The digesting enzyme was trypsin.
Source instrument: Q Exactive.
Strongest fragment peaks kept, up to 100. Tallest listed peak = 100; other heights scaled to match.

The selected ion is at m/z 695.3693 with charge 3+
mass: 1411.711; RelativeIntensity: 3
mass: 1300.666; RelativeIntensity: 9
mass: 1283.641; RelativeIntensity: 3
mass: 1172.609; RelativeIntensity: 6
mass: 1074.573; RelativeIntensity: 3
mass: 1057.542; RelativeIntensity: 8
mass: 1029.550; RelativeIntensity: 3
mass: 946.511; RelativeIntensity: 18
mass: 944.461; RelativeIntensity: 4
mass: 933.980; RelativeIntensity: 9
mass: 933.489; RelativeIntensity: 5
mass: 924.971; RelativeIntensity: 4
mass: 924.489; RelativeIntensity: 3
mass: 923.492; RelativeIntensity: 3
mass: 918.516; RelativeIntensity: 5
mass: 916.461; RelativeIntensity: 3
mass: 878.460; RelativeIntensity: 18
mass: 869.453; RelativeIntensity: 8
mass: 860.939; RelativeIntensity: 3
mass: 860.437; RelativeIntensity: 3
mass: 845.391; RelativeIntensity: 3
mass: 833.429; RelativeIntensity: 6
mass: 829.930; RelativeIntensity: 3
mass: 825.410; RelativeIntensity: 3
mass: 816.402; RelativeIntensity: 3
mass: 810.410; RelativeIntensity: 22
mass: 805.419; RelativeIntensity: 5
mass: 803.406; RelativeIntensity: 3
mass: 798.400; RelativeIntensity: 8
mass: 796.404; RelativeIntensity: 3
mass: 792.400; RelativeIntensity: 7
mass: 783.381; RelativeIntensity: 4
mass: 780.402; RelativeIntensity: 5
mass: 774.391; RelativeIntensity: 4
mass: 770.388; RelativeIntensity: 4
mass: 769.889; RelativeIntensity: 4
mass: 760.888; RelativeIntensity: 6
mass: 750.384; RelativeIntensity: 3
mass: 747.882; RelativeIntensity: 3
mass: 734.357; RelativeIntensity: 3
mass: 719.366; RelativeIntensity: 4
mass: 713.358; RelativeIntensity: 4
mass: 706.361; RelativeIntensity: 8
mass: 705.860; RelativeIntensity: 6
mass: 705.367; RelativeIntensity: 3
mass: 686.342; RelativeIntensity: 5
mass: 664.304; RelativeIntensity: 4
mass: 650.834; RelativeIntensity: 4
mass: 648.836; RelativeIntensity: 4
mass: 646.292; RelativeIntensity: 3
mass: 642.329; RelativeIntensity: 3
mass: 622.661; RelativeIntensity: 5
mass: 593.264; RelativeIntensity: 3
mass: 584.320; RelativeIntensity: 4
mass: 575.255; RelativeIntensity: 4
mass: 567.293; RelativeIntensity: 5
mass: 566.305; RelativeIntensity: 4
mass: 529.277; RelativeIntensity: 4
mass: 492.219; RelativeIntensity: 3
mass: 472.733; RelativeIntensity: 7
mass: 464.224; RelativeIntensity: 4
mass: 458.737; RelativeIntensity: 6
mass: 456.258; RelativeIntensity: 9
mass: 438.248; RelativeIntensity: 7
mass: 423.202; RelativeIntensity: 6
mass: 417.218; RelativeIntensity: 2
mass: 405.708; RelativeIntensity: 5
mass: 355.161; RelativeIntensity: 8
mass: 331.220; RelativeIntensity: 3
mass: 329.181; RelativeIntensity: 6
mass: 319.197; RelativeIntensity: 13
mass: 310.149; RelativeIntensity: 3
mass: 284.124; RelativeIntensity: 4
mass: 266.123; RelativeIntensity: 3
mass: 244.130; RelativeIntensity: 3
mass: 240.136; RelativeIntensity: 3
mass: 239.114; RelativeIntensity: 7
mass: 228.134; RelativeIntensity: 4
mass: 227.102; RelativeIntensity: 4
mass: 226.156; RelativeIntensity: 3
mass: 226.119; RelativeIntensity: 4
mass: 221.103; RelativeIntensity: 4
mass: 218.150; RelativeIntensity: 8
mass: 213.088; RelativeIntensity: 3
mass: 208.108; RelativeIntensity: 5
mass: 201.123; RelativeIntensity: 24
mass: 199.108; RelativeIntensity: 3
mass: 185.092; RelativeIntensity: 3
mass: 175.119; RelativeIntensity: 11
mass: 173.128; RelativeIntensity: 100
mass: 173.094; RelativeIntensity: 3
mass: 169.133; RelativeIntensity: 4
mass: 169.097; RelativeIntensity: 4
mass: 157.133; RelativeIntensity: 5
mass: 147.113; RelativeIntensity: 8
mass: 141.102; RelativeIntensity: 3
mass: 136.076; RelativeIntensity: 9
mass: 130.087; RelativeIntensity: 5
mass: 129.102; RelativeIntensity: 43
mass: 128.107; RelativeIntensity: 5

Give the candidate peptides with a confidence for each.
TVQPVHDREVLPEQHTAK
Probability: 0.99

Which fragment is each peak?
129.102 y_1-H2O, 130.087 y_1-NH3, 147.113 y_1, 173.128 a_2, 199.108 PE-CO internal, 201.123 b_2, 218.150 y_2, 221.103 HT-H2O internal, 226.119 QP internal, 227.102 PE internal, 228.134 VQ internal, 239.114 HT internal, 266.123 QH internal, 310.149 HTA internal, 319.197 y_3, 329.181 b_3, 355.161 PEQ internal, 405.708 y_7²⁺, 438.248 y_4-H2O, 456.258 y_4, 458.737 b_8-NH3²⁺, 492.219 PEQH internal, 566.305 y_5-H2O, 567.293 y_5-NH3, 584.320 y_5, 593.264 PEQHT internal, 664.304 PEQHTA internal, 713.358 y_6, 734.357 PVHDRE internal, 780.402 y_13²⁺, 792.400 y_7-H2O, 810.410 y_7, 829.930 y_14²⁺, 869.453 y_15-H2O²⁺, 878.460 y_15²⁺, 916.461 b_8-NH3, 923.492 y_8, 924.489 y_8 13C, 924.971 b_16-H2O²⁺, 933.489 b_8, 933.980 b_16²⁺

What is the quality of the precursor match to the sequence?
The computed m/z is 695.3676; the error is therefore +2.4 ppm.

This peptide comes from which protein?
Allergen (AA0117_g257, A0A177DTM5, Alternaria alternata), residues 59 to 76.

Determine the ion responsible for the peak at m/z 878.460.
m/z 878.460, ion y_15²⁺, the last 15 residues (PVHDREVLPEQHTAK), charge 2+.